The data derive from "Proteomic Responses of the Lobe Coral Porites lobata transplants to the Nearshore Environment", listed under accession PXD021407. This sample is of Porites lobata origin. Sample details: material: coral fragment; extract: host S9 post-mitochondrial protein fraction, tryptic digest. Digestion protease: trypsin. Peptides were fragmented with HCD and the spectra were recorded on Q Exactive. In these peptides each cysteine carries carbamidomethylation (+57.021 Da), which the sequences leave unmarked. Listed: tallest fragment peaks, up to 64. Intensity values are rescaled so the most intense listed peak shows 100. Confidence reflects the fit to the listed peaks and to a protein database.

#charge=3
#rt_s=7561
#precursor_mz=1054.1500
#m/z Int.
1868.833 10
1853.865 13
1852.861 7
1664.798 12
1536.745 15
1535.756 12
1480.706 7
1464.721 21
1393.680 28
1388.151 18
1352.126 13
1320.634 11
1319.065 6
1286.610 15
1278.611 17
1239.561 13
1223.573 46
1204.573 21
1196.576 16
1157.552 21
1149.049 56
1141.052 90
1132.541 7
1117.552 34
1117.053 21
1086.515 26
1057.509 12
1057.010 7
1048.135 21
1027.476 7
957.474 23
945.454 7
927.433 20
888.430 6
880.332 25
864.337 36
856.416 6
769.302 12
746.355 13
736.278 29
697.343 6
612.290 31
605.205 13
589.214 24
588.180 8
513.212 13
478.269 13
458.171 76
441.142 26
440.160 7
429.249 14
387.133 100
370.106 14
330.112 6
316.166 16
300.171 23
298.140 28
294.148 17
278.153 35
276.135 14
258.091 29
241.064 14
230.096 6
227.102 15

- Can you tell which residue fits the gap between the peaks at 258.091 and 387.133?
  The spacing of 129.042 matches glutamate (E), whose residue mass is 129.043.

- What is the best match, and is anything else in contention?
  CPEAM[Oxidation]FQPAFLGMEAAGIHETTYNSIMK - 85%; alternatively CPEAMFQPAFLGM[Oxidation]EAAGIHETTYNSIMK - 10%

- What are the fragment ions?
  227.102,int PE
230.096,a2
258.091,b2
276.135,int FQ
278.153,y2
298.140,int PEA
316.166,int PAF
387.133,b3
429.249,int PAFL
440.160,b4-H2O
458.171,b4
478.269,y4
605.205,b5
612.290,y10++
697.343,y12++
856.416,y7
880.332,b7
957.474,y8
1048.135,parent-H2O+++
1057.010,y19++
1057.509,y19++ iso1
1086.515,y9
1132.541,y21-NH3++
1141.052,y21++
1196.576,y22-NH3++
1223.573,y10
1278.611,y23++
1352.126,y24++
1393.680,y12
1464.721,y13
1535.756,y14
1664.798,y15
1852.861,y17
1853.865,y17 iso1

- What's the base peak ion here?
  The peak at m/z 387.133 is the ion b3, which here means the first 3 residues (CPE), charge 1+.

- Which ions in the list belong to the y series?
  y2, y4, y7, y8, y9, y10, y12, y13, y14, y15, y17, y19, y21, y23 and y24.

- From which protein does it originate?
  Beta-actin (PLOB_00035721, A0ABN8MVN0), residues 258 to 285 (shared; other genes: 1).

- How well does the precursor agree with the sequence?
  The deviation from the calculated m/z of 1054.1464 is +3.4 ppm.